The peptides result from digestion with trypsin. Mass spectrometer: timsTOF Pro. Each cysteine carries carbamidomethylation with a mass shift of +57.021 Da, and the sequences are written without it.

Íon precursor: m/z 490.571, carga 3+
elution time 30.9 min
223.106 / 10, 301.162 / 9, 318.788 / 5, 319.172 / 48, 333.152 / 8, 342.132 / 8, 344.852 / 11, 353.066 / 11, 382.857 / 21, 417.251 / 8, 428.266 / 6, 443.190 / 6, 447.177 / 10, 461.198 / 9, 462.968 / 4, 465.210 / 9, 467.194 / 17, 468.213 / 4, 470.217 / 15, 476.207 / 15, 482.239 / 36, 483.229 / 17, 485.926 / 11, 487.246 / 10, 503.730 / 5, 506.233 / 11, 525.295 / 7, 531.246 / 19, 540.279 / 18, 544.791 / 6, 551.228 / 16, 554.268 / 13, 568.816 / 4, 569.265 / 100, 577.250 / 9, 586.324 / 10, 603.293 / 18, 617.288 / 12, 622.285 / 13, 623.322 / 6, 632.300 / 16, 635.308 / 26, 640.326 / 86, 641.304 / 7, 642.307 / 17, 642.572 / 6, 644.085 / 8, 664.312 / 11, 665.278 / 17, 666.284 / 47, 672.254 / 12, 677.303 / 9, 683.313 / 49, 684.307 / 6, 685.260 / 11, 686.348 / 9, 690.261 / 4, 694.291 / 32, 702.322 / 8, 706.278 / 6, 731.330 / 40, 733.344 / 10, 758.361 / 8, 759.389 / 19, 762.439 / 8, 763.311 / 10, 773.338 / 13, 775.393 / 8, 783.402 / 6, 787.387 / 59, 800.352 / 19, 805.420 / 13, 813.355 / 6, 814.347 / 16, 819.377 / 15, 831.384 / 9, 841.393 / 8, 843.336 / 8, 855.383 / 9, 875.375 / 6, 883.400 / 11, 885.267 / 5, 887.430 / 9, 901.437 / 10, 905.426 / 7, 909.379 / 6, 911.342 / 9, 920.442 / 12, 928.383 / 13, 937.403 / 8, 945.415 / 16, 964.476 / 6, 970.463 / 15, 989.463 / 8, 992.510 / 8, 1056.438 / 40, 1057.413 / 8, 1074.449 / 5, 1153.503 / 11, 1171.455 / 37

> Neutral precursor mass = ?
With 1.00728 as the proton mass, (m/z − 1.00728) × 3 = 1468.691 Da.

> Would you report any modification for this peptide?
No, none.

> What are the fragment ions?
  301.162 y3-H2O
  319.172 y3
  333.152 y6-H2O²⁺
  465.210 y4-NH3
  482.239 y4
  525.295 b5
  569.265 y5
  577.250 y10-H2O²⁺
  640.326 b6
  641.304 y11-H2O²⁺
  666.284 y6-NH3
  683.313 y6
  787.387 b7
  813.355 y7-NH3
  901.437 b8
  928.383 y8-NH3
  945.415 y8
  970.463 b9-H2O
  1056.438 y9-H2O
  1057.413 y9-NH3
  1074.449 y9
  1153.503 y10-H2O

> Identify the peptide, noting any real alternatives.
{"GIKPEDFNSYGSR": "very high"}

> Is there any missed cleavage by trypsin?
None were missed.

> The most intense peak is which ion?
The ion y5 gives the peak at m/z 569.265; it corresponds to the last 5 residues (SYGSR), charge 1+.

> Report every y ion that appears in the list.
y3, y4, y5, y6, y8 and y9.

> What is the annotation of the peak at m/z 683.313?
You are looking at y6 at m/z 683.313, which corresponds to the last 6 residues (NSYGSR), charge 1+.